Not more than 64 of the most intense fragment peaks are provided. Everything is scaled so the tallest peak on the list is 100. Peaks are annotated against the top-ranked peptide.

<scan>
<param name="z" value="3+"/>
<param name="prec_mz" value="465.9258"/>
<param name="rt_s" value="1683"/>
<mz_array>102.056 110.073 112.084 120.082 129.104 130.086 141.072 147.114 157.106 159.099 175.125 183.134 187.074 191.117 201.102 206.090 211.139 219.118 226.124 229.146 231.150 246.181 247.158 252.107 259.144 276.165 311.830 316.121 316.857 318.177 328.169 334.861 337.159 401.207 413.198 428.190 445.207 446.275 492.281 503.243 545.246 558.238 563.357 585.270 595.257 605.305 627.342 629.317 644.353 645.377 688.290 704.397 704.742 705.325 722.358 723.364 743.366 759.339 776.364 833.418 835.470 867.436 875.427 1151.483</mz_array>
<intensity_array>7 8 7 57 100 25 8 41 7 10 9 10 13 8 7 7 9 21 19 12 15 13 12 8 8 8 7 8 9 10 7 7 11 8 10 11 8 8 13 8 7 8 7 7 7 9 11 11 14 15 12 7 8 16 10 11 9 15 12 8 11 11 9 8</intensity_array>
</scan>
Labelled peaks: 147.114 -> y1 +K, 246.181 -> y2 +V, 563.357 -> y5 +AFV, 276.165 -> b2 +KF, 705.325 -> b6, 833.418 -> b7 +K, 129.104 -> y1-H2O, 130.086 -> y1-NH3, 259.144 -> b2-NH3, 445.207 -> b4-NH3, 688.290 -> b6-NH3, 446.275 -> internal KAFV, 102.056 -> immonium E, 120.082 -> immonium F
Proposed sequence: KFGEENKAFVVK (90%)
Modified residues: none
Matched intensity: 39%
Cleavages seen: 5 of 11
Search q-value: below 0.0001
Organism: Corynebacterium glutamicum
Order not fixed by the main ion series: K1-F2, G3-N6, A8-V10

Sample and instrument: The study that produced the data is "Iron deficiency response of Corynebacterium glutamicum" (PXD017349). Source organism: Corynebacterium glutamicum ATCC 13032. Recorded for this sample: strain: ATCC 13032; genotype: wild type; material: cells; medium: glucose minimal medium; time: late exponential phase; treatment: regular iron; dose: 36 µM iron. The digestion used trypsin. Run on TripleTOF 6600.